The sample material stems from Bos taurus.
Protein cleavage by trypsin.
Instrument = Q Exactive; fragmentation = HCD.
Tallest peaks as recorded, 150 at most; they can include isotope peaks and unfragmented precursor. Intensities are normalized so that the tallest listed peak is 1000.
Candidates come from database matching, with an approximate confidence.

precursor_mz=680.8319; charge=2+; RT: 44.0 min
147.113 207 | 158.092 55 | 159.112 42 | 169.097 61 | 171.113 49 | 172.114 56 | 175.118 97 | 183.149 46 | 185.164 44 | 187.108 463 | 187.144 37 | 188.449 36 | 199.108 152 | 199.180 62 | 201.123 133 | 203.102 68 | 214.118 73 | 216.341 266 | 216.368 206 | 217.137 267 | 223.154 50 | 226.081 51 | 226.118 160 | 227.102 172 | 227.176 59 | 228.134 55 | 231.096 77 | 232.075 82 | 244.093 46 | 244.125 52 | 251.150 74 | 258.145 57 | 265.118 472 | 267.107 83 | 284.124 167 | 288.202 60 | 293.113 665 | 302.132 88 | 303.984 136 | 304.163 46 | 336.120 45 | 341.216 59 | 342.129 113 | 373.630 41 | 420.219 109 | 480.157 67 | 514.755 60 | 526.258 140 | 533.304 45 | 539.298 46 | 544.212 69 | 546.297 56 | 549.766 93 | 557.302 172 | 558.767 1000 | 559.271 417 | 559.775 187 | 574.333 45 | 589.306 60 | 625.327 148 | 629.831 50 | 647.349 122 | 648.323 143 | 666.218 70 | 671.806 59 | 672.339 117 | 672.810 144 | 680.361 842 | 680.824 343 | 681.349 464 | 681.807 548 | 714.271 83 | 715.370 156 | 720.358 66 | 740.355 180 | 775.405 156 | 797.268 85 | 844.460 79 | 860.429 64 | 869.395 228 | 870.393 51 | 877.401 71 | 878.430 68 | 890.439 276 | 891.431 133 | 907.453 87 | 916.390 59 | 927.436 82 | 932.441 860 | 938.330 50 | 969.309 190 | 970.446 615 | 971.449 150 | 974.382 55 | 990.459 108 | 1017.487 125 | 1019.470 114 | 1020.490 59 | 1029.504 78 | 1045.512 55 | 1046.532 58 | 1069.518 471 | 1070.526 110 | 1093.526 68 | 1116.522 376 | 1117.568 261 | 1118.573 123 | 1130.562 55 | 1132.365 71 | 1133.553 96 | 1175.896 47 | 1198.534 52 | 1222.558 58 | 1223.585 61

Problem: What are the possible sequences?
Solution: MLPEDGANLSSAR [secure]

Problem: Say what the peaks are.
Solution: 158.092 [y_1-NH3], 175.118 [y_1], 217.137 [a_2], 420.219 [y_4], 533.304 [y_5], 549.766 [y_11-H2O^2], 558.767 [y_11^2], 559.271 [y_11^2 13C], 559.775 [y_11^2 13C2], 647.349 [y_6], 775.405 [y_8], 890.439 [y_9], 1019.470 [y_10], 1116.522 [y_11]

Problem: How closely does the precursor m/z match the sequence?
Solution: Calculated m/z 680.8299 implies an error of +2.9 ppm.

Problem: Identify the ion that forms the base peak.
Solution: m/z 558.767 corresponds to y_11^2, i.e. the last 11 residues (PEDGANLSSAR), charge 2+.